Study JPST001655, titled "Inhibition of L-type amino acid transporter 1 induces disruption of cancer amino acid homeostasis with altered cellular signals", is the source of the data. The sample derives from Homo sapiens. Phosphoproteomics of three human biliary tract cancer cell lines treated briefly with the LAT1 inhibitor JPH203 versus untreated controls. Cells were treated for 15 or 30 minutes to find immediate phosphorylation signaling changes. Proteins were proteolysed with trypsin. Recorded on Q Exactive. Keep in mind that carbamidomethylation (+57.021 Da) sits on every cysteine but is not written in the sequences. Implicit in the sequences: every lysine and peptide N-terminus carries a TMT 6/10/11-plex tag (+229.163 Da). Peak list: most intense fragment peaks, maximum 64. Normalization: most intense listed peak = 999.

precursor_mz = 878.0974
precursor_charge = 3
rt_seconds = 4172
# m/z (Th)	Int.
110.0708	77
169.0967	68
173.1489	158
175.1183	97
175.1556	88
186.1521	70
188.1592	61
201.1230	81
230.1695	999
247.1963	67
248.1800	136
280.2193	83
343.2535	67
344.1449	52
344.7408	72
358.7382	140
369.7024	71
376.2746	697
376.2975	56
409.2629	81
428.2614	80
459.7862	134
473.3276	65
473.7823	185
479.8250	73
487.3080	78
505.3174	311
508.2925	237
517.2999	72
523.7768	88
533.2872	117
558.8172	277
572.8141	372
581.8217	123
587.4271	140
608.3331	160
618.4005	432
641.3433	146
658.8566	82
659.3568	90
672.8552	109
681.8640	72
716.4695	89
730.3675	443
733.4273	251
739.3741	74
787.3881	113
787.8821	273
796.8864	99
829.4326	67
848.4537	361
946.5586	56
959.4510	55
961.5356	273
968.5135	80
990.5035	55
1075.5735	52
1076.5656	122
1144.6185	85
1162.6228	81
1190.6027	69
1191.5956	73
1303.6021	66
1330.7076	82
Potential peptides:
- KETES(+79.97)EAEDNLDDLEK: 0.99
Theoretical neutral mass: 2631.2773 Da; Bond coverage: 12 of 15; Taxon: Homo sapiens; Stretches of unproven order: S5-E8
Identified fragments: [(230.1695, "intact tag"), (344.1449, "internal-LDD"), (358.7382, "b2^2+"), (376.2746, "y1"), (409.2629, "b3^2+"), (473.7823, "b4^2+"), (487.3080, "y2-H2O"), (505.3174, "y2"), (508.2925, "b5-H3PO4^2+"), (572.8141, "b6-H3PO4^2+"), (587.4271, "b1"), (608.3331, "b7-H3PO4^2+"), (618.4005, "y3"), (672.8552, "b8-H3PO4^2+"), (716.4695, "b2"), (730.3675, "b9-H3PO4^2+"), (733.4273, "y4"), (787.3881, "b10-H3PO4^2+"), (848.4537, "y5"), (946.5586, "b4"), (961.5356, "y6"), (1075.5735, "y7"), (1144.6185, "b6-H3PO4"), (1190.6027, "y8"), (1191.5956, "y8 isotope")]